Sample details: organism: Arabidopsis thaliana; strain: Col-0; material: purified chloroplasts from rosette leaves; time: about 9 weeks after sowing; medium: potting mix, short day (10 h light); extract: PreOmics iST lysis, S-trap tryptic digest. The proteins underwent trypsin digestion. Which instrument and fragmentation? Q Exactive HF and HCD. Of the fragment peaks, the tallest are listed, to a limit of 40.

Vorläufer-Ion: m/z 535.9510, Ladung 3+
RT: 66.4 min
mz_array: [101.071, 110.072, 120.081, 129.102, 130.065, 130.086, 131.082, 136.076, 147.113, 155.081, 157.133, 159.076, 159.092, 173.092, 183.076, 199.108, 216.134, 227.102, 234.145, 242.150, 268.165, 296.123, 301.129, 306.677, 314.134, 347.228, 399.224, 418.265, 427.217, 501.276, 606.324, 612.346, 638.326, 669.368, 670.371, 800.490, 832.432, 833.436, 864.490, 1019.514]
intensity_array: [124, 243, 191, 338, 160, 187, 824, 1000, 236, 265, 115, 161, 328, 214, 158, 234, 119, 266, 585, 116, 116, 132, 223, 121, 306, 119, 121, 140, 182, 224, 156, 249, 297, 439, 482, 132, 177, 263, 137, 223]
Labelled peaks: 101.071 (Q immonium), 110.072 (H immonium), 129.102 (y1-H2O), 130.086 (y1-NH3), 136.076 (Y immonium), 147.113 (y1), 173.092 (a2), 183.076 (b2-H2O), 216.134 (y2-H2O), 234.145 (y2), 347.228 (y3), 418.265 (y4), 501.276 (y9(2+)), 638.326 (y11-NH3(2+)), 800.490 (y8-CH4SO), 864.490 (y8)
Best hit: EAIQYHSM[Oxidation]VLAISK
Reliability: strong
PTMs: oxidation on M8
Molecular formula: C71H116N18O22S
Error: +4.9 ppm
Backbone bonds with an ion: 6 of 13
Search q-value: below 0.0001
Observed mass: 1604.831 Da